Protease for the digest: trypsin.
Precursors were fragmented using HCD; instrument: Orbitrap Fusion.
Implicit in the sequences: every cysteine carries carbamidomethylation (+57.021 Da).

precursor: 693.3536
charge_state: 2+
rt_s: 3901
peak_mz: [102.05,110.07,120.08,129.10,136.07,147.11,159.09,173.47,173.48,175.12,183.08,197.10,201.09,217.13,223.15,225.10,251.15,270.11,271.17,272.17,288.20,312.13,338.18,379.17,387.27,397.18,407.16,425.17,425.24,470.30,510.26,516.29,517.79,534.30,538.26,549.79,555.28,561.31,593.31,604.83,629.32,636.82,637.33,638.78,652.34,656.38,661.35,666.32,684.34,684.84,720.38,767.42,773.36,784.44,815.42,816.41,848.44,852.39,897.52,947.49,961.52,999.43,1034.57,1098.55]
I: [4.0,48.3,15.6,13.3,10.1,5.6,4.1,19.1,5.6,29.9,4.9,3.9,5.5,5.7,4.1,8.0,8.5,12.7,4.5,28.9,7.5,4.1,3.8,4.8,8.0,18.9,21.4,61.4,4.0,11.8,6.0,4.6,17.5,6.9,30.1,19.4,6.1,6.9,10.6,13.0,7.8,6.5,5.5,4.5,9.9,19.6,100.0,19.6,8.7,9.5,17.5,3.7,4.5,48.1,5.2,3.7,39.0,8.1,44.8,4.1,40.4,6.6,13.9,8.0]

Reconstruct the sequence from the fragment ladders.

The precursor's neutral mass is 1384.693 Da, given m/z 693.3536 and charge 2+.

We read the y series from the C-terminus, starting from water plus a proton (19.018):
y1 175.12: +156.10 = R
y2 288.20: +113.08 = L/I
y3 387.27: +99.07 = V
y4 534.30: +147.03 = M(+15.99)
y5 720.38: +186.08 = W
y6 848.44: +128.06 = Q
y7 961.52: +113.08 = L/I
Remaining mass between the last y ion and MH+: 424.18 = a gap, left open

b series, read from the N-terminus, starting from a proton (1.007):
b2 201.09: +200.08 = possibly A + E
b4 425.17: +224.08 = possibly H + S
b5 538.26: +113.09 = L/I
b6 666.32: +128.06 = Q
b7 852.39: +186.07 = W
b8 999.43: +147.04 = M(+15.99)
The whole peptide (MH+ - H2O) lies 368.26 above the last b ion, matching a gap, left open

Sequence with mass gaps: [200.08][224.08]LQWM(+15.99)VLR. Leu and Ile weigh the same, so both are written L.

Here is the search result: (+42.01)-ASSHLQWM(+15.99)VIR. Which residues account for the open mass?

(+42.01)-AS accounts for the 200.08 gap (calc. 200.080).
SH accounts for the 224.08 gap (calc. 224.091).
Total: 1384.692 Da calculated, 1384.693 Da from the precursor.

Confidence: confident, 99%
Matched peaks:
- 175.12: y1
- 288.20: y2
- 387.27: y3
- 534.30: y4
- 720.38: y5
- 848.44: y6
- 961.52: y7
- 549.79: y8 2+
- 593.31: y9 2+
- 636.82: y10 2+
- 201.09: b2
- 425.17: b4
- 538.26: b5
- 666.32: b6
- 852.39: b7
- 999.43: b8
- 271.17: y2-NH3
- 470.30: y4-CH4SO
- 516.29: y4-H2O
- 656.38: y5-CH4SO
- 784.44: y6-CH4SO
- 897.52: y7-CH4SO
- 517.79: y8-CH4SO 2+
- 561.31: y9-CH4SO 2+
- 604.83: y10-CH4SO 2+
- 183.08: b2-H2O
- 270.11: b3-H2O
- 407.16: b4-H2O
- 397.18: a4
- 510.26: a5
- 661.35: precursor-CH4SO 2+
- 684.34: precursor-H2O 2+
- 684.84: precursor-NH3 2+
- 197.10: int SH-CO
- 223.15: int HL-CO
- 225.10: int SH
- 251.15: int HL
- 312.13: int SSH
- 338.18: int SHL
- 110.07: immonium H
- 159.09: immonium W